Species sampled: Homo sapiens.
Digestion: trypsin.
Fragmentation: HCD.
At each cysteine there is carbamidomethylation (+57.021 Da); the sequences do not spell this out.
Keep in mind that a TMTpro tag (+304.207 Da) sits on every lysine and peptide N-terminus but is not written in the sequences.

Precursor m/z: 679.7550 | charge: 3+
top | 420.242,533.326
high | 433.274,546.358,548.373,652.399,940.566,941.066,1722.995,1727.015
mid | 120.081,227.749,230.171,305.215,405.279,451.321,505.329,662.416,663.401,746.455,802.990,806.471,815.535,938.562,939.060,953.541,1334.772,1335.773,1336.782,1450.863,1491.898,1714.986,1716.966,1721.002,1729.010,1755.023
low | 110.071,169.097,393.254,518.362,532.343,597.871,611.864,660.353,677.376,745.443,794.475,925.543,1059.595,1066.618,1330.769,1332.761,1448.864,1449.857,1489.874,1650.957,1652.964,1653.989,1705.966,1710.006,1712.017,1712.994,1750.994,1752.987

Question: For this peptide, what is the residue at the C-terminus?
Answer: That is lysine (K).

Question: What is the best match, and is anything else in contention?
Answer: QLPYFIRPAVPK - secure, 99%

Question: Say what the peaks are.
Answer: 548.373 y2 | 433.274 b1 | 546.358 b2 | 1491.898 y10 | 305.215 tag ion | 120.081 Imm-F | 806.471 b4 | 746.455 y10++ | 802.990 y11++ | 451.321 y1 | 405.279 a1 | 953.541 b5 | 815.535 y5 | 518.362 a2 | 677.376 PYFIR internal | 1489.874 b10 | 611.864 b7++ | 1066.618 b6 | 794.475 y11-NH3++ | 745.443 b10++ | 925.543 a5

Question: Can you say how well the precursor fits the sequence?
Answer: The m/z calculates to 679.7550, so the error is 0.0 ppm.

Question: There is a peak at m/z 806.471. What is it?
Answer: Peak at m/z 806.471, assigned b4: the first 4 residues (QLPY), charge 1+.